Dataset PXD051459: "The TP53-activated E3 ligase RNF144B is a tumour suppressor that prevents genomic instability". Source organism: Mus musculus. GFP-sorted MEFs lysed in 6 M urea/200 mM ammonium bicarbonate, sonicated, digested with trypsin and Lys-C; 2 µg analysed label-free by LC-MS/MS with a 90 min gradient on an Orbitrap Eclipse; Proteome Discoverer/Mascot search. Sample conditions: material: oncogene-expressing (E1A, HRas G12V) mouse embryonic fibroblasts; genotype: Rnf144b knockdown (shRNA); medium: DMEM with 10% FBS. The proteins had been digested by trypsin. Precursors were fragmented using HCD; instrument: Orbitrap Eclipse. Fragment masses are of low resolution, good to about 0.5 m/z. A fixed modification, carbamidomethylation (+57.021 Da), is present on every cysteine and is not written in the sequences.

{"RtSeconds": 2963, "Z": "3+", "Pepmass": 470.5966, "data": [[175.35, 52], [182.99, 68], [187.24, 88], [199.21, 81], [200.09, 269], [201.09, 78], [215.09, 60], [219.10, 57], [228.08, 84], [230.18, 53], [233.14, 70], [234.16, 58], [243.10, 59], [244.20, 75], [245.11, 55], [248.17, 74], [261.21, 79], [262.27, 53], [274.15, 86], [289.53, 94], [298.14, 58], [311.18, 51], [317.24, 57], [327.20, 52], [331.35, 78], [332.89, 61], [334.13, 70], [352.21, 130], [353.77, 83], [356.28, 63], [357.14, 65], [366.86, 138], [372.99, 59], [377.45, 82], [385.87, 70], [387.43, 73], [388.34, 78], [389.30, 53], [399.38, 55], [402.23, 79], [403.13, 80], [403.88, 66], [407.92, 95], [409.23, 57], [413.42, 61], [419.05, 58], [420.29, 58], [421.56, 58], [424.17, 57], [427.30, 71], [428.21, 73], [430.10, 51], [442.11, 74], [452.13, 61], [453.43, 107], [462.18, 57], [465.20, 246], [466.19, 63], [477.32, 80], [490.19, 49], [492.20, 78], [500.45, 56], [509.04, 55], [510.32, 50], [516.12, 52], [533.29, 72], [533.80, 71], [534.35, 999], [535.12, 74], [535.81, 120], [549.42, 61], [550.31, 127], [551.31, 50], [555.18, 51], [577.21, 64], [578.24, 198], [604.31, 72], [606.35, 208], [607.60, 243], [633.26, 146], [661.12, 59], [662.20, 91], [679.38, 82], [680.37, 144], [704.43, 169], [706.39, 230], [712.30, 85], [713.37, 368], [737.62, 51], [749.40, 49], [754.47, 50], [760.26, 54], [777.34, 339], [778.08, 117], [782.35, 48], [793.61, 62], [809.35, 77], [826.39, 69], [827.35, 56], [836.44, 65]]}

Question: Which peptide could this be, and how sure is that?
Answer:
* DVHLLQAVGGATTK | 99%

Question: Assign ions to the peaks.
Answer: 534.35: y6+; 777.34: b7+; 465.20: b4+; 706.39: b6+; 578.24: b5+; 704.43: y8+; 633.26: y7+; 352.21: b3+; 550.31: a5+; 407.92: y9-H2O++; 353.77: b6++; 477.32: y5+; 248.17: y2+; 466.19: b4+ M+1; 215.09: b2+